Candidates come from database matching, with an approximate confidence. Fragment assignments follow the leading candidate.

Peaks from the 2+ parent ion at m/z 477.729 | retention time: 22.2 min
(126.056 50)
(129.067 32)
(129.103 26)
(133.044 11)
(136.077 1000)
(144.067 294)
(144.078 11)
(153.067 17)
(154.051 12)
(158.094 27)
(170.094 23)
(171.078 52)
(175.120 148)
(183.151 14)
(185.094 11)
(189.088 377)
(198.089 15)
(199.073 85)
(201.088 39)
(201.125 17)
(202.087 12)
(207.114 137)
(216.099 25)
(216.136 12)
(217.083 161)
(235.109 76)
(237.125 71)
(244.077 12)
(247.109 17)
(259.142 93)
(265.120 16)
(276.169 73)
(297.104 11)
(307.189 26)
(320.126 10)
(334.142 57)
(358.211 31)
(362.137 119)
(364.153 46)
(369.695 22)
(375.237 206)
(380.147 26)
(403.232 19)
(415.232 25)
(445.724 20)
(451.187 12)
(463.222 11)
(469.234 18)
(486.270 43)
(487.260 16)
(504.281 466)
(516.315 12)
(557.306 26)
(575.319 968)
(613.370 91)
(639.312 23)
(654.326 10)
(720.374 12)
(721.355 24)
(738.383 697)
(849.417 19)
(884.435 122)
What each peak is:
ion	m/z
Imm-Y	136.077
y1-NH3	158.094
y1	175.120
a2	189.088
b2-H2O	199.073
AE internal	201.088
VT internal	201.125
YA-CO internal	207.114
b2	217.083
YA internal	235.109
TY-CO internal	237.125
TY-H2O internal	247.109
y2-NH3	259.142
TY internal	265.120
y2	276.169
y3-NH3	358.211
b3-H2O	362.137
YAE internal	364.153
y6++	369.695
y3	375.237
b3	380.147
b4	451.187
YAEV internal	463.222
y4-H2O	486.270
y4	504.281
y5-H2O	557.306
y5	575.319
y6-H2O	720.374
y6-NH3	721.355
y6	738.383
Suggested sequence: DTYAEVTR
Estimated probability: 99%
PTMs: none; Chemical formula: C40H63N11O16; Theoretical neutral mass: 953.4454 Da; Share of listed intensity explained: 82%; Bond coverage: 6 of 7; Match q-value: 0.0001; Protein: Uncharacterized protein LOC113498483 isoform X1 (LOC113498483, A0A7E5W108); Residues: 288-295; Species: Trichoplusia ni; Order not fixed by the main ion series: D1-T2

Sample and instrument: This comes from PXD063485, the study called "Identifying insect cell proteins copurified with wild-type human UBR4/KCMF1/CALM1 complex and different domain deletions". Species of origin: Trichoplusia ni. Sample details: strain: High Five cells; material: purified recombinant human UBR4/KCMF1/CALM1 complex with copurified insect proteins; extract: HisTrap affinity and size-exclusion purification. Protease used: trypsin. The mass spectrometer used was Orbitrap Exploris 480, with HCD as the fragmentation method.